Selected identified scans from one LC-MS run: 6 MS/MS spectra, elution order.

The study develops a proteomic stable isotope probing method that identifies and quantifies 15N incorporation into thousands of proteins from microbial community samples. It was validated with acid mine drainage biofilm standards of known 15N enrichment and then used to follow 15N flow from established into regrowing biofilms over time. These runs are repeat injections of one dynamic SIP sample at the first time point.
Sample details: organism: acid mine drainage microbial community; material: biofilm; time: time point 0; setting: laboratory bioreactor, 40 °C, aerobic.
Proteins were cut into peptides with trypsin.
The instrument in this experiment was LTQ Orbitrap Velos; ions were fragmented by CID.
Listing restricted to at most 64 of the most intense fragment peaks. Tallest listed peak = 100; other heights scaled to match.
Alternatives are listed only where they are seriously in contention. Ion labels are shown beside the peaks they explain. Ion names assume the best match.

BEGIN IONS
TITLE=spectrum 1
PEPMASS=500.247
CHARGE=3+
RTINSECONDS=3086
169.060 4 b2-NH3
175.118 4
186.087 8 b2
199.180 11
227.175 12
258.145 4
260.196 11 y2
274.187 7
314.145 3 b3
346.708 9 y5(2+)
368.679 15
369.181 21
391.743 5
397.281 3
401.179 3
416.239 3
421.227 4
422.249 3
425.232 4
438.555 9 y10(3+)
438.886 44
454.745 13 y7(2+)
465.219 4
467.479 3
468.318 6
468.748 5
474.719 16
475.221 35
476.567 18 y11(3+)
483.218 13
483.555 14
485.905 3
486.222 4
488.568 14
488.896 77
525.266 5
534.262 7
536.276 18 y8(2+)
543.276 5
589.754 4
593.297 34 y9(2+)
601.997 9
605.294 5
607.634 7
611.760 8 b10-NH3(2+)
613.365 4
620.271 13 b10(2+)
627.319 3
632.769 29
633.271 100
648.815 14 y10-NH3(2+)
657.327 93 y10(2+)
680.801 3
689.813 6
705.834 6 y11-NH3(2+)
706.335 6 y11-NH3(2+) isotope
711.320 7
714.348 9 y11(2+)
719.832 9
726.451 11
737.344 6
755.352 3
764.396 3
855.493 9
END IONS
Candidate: ANQNYSEFRELK (secure, 99%)
Mods: none
Molecular formula: C65H99N19O22
Monoisotopic mass: 1497.7212 Da
Explained intensity: 33%
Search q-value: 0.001
Measured neutral mass: 1497.719 Da

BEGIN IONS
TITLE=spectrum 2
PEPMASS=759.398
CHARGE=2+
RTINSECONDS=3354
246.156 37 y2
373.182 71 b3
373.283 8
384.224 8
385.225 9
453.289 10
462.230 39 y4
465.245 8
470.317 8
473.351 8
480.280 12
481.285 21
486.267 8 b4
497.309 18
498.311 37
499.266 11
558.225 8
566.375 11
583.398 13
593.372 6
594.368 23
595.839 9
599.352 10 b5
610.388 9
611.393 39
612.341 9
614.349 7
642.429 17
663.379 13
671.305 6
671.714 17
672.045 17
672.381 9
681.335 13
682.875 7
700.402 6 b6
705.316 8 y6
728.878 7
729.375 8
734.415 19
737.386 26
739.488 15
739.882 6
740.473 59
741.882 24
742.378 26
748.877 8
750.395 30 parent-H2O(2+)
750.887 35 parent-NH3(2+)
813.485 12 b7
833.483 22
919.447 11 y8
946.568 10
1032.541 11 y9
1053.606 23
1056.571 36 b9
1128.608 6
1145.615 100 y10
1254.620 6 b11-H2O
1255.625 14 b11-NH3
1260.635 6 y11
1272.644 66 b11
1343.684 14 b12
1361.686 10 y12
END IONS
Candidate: RTDLLTINESEAR (secure, 99%)
Mods: none
Molecular formula: C62H108N20O24
Monoisotopic mass: 1516.7845 Da
Explained intensity: 45%
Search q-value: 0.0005
Measured neutral mass: 1516.781 Da

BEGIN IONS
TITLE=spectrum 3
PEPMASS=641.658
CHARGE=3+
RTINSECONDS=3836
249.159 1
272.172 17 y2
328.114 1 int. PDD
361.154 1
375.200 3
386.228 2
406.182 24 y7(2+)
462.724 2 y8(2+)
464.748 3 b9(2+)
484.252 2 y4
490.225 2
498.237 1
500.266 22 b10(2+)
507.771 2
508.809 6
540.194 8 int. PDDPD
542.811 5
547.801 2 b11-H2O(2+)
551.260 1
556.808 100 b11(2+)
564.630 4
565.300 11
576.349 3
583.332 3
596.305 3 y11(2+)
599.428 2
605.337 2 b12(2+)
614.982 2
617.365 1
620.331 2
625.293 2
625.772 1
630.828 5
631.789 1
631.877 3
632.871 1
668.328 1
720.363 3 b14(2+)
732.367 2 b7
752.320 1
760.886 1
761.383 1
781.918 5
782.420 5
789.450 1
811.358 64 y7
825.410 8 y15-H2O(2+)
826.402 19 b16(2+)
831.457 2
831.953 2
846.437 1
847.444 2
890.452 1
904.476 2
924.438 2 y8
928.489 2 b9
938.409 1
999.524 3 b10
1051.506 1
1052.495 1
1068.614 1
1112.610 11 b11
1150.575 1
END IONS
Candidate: SPAHEPLPVAIPDDPDPR (probable, 90%)
Mods: none
Molecular formula: C85H131N23O28
Monoisotopic mass: 1921.9534 Da
Explained intensity: 76%
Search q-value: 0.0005
Measured neutral mass: 1921.952 Da

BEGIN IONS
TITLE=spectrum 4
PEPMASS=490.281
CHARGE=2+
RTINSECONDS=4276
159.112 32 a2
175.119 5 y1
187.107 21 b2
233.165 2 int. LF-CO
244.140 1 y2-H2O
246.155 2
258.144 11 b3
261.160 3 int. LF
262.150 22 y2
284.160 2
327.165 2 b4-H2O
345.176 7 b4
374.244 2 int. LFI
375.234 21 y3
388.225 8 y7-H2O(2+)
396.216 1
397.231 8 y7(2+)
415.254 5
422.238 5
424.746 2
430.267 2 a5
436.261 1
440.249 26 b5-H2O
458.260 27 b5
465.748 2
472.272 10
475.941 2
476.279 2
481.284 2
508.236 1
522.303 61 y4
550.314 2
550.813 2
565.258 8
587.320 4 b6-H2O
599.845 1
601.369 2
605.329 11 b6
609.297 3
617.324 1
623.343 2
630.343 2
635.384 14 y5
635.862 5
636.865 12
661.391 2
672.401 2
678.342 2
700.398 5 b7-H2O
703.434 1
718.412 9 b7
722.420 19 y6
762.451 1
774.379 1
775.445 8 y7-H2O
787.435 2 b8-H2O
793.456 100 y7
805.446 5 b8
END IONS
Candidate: SVASLFISR (secure, 99%)
Mods: none
Molecular formula: C44H74N12O13
Monoisotopic mass: 978.5498 Da
Explained intensity: 84%
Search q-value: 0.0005
Measured neutral mass: 978.547 Da

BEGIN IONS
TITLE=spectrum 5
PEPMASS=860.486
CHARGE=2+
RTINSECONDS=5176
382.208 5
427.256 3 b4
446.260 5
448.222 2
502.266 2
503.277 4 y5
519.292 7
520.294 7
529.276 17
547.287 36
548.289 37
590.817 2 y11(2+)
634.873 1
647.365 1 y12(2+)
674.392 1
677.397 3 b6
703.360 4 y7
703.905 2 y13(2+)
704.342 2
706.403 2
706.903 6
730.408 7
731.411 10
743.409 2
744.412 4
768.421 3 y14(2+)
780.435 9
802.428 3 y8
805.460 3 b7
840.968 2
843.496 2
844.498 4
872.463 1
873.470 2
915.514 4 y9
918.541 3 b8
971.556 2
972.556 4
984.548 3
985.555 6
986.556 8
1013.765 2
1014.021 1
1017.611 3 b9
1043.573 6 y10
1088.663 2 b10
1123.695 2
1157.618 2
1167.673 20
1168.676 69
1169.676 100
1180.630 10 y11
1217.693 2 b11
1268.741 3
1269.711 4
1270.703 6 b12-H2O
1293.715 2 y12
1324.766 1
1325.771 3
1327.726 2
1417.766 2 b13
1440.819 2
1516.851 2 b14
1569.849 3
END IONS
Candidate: AIEIIHQIVAEAEVGK (probable, 90%)
Mods: none
Molecular formula: C77H130N20O24
Monoisotopic mass: 1718.9567 Da
Explained intensity: 15%
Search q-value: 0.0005
Measured neutral mass: 1718.957 Da

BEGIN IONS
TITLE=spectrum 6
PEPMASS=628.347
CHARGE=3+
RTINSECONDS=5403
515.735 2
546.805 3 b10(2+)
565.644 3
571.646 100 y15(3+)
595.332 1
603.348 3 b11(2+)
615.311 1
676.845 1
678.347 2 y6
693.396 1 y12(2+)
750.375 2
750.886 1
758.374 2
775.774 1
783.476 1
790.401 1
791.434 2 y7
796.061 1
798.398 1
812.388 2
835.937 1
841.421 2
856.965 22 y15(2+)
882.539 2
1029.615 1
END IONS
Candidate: VAPETPLREVIVEMTAK (probable, 90%)
Mods: none
Molecular formula: C83H143N21O26S
Monoisotopic mass: 1882.0234 Da
Explained intensity: 83%
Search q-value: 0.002
Measured neutral mass: 1882.019 Da